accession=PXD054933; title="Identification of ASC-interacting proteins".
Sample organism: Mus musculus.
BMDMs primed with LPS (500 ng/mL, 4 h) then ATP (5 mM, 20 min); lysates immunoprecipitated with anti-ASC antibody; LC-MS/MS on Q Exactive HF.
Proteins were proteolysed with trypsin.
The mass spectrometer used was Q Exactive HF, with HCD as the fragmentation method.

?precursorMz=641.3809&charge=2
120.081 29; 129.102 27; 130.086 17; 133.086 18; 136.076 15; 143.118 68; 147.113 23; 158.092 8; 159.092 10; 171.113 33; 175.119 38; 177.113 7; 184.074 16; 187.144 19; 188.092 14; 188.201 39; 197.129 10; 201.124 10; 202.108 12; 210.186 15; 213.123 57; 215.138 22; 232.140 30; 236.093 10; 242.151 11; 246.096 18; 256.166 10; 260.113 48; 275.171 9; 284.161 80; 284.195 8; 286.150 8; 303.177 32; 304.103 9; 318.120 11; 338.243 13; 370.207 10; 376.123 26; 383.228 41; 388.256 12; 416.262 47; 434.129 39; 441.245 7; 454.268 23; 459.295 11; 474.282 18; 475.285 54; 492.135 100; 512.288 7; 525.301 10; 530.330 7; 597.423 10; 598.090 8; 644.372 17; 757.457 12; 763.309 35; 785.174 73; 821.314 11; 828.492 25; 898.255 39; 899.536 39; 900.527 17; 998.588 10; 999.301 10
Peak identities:
mz,ion
129.102,y1-H2O+
130.086,y1-NH3+
147.113,y1+
213.123,b2+
242.151,internal-AAV
256.166,a3+
275.171,y2+
284.161,b3+
370.207,internal-AAIN
383.228,b4+
388.256,y3+
454.268,b5+
459.295,y4+
525.301,b6+
530.330,y5+
644.372,y6+
757.457,y7+
828.492,y8+
899.536,y9+
Match: [Formyl]-LAAVAAINAAIQK
Posterior probability: 0.90
Chemical formula: C57H100N16O17
Calculated monoisotopic mass: 1280.7452 Da
Precursor mass error: +1.6 ppm
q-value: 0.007
Protein match: Ras GTPase-activating-like protein IQGAP1 (Iqgap1, Q9JKF1)
Protein positions: 389-401
Residues whose order the peaks leave open: L1-A2